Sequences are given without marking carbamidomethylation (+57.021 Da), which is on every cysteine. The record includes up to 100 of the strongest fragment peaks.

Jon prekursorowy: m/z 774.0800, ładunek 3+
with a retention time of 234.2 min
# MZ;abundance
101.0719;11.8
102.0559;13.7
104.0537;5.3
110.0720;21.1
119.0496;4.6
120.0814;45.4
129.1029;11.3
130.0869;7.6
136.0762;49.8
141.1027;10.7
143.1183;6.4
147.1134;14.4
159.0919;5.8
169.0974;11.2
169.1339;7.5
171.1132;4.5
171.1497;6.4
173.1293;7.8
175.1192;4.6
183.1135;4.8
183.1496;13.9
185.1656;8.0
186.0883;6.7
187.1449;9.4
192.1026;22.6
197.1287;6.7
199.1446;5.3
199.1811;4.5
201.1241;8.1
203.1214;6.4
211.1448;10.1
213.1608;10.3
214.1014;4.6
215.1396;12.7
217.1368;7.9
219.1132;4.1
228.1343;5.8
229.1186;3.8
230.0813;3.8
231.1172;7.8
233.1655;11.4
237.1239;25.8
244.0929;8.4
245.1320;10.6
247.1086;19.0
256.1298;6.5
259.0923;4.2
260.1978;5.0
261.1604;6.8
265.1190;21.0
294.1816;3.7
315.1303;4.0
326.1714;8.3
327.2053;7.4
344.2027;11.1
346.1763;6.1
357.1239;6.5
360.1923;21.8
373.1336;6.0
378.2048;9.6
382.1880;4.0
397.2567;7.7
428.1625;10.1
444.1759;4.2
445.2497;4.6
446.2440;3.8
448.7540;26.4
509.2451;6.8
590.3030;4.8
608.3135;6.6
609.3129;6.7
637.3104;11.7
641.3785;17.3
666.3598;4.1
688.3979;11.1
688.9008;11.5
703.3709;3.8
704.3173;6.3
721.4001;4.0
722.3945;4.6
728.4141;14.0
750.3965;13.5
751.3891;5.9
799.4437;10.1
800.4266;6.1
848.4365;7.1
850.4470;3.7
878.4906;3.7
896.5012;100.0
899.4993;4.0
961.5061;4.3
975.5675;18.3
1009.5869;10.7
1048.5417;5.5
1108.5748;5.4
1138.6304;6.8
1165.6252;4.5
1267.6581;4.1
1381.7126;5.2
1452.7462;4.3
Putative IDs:
1. YTIMVLFANQ(+0.98)EIPASPFHIK: 45%
2. YTIMVLFAN(+0.98)QEIPASPFHIK: 30%
3. YTIMVLFANQEIPASPFHIK isolated at M+1: 15%
Source protein: Filamin-C (FLNC, Q14315); Measured neutral mass: 2319.218 Da
Peak identities (first sequence):
y8	896.5012
imm Y	136.0762
imm F	120.0814
y8^2+	448.7540
a2	237.1239
b3-18	360.1923
imm H	110.0720
b2	265.1190
b2-18	247.1086
y5	641.3785
y1	147.1134
y6	728.4141
internal IP-28	183.1496
imm E	102.0559
internal TI	215.1396
internal PASPFH	637.3104
internal LF-28	233.1655
y1-18	129.1029
internal PA	169.0974
internal IMV	344.2027
y9	1009.5869
internal PA-28	141.1027
internal IM	245.1320
internal VL	213.1608
y7	799.4437
internal IP	211.1448
b3	378.2048
internal TI-28	187.1449
internal NQ(+0.98)	244.0929
internal VL-28	185.1656
internal IM-28	217.1368
internal MV	231.1172
y3	397.2567
y1-17	130.0869
y15-17^2+	848.4365
internal LF	261.1604
b4	509.2451
y10	1138.6304
internal TI-18	197.1287
internal AN	186.0883
b5	608.3135
internal PAS	256.1298
internal MV-28	203.1214
internal NQ(+0.98)E	373.1336
imm M	104.0537
y12	1381.7126
y2	260.1978
b5-18	590.3030
internal TIMV	445.2497
y13	1452.7462
internal ANQ(+0.98)E	444.1759
internal Q(+0.98)E	259.0923
internal FA	219.1132
internal ANQ(+0.98)	315.1303
internal PFH	382.1880
b6	721.4001
internal LFAN	446.2440
y8-18	878.4906

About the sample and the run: The sample under study is from Homo sapiens. Recorded for this sample: material: cells; extract: HLA class I bound peptides (immunoprecipitation); fraction: SCX fraction 3. MS/MS fragmentation: HCD.